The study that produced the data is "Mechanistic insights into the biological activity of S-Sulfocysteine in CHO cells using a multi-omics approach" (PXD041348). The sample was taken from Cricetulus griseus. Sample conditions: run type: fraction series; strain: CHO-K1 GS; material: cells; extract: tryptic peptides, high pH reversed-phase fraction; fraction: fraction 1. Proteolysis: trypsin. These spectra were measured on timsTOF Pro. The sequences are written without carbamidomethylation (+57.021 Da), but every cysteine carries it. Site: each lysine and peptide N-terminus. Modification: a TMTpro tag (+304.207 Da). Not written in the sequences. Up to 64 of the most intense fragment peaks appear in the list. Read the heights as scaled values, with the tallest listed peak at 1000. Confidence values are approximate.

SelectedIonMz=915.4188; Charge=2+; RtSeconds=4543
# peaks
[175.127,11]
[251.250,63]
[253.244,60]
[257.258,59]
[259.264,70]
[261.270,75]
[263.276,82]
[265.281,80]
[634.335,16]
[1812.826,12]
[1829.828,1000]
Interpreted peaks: y5 = 634.335, prec = 1829.828
Sequences that fit:
1. CGEDDDTVPSQFR (prob. 0.60)
2. anything else (prob. 0.40)